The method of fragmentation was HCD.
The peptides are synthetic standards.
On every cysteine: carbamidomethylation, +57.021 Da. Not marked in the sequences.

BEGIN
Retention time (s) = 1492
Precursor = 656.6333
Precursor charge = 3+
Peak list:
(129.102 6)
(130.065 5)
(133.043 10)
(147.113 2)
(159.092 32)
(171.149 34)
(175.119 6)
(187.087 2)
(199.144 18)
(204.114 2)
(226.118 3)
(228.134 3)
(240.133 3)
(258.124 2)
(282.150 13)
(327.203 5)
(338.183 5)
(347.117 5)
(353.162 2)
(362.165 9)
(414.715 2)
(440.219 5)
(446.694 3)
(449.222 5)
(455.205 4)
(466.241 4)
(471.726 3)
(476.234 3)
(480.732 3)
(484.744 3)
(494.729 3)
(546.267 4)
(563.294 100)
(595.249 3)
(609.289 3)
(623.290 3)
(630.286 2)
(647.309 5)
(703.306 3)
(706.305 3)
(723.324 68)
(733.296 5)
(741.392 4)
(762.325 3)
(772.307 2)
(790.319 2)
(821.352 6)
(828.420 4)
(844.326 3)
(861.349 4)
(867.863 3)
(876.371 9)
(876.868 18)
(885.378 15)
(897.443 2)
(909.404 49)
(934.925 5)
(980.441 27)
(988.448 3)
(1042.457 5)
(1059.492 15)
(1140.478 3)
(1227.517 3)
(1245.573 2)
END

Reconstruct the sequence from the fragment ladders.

The precursor at m/z 656.6333 with charge 3+ has a neutral mass of 1966.878 Da.

y ions, from the C-terminus, starting at water plus a proton (19.018):
y1 175.119: +156.101 = R
y2 338.183: +163.064 = Y
y3 466.241: +128.058 = Q
y4 563.294: +97.053 = P
y5 723.324: +160.030 = C(+57.02)
y6 909.404: +186.080 = W
y7 980.441: +71.037 = A
y8 1140.478: +160.037 = C(+57.02)
Step from the last y ion to MH+: 827.41 = an unassigned stretch

The b ions, taken from the N-terminus, build up from a proton (1.007):
b2 199.144: +198.137 = maybe V + V
b3 327.203: +128.059 = Q
b ion 741.392: +414.189 = an unassigned stretch
b ion 828.420: +87.028 = S
b ion 988.448: +160.028 = C(+57.02)
b ion 1059.492: +71.044 = A
b ion 1245.573: +186.081 = W

What the steps support is <gap 198.137>Q<gap 414.189>SCAWCPQYR; they leave the rest open.

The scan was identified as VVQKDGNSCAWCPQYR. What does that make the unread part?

198.137 = VV (calculated 198.137)
414.189 = KDGN (calculated 414.186)
The whole peptide comes to 1966.878 Da, against 1966.878 measured.

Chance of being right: 99%
Annotated peaks: immonium C(cam) (133.043), immonium W (159.092), a2 (171.149), y1 (175.119), b2 (199.144), internal PQ (226.118), internal VQ (228.134), internal AW (258.124), y4²⁺ (282.150), b3 (327.203), y2 (338.183), internal WC (347.117), y5²⁺ (362.165), b8²⁺ (414.715), y6-NH3²⁺ (446.694), y6²⁺ (455.205), y3 (466.241), b9²⁺ (494.729), y4-NH3 (546.267), y4 (563.294), b11²⁺ (623.290), b12²⁺ (703.306), y5-NH3 (706.305), y5 (723.324), b7 (741.392), y13²⁺ (821.352), b8 (828.420), y14-H2O²⁺ (876.371), y14-NH3²⁺ (876.868), y14²⁺ (885.378), y6 (909.404), y7 (980.441), b9 (988.448), b10-NH3 (1042.457), b10 (1059.492), y8 (1140.478), b11 (1245.573)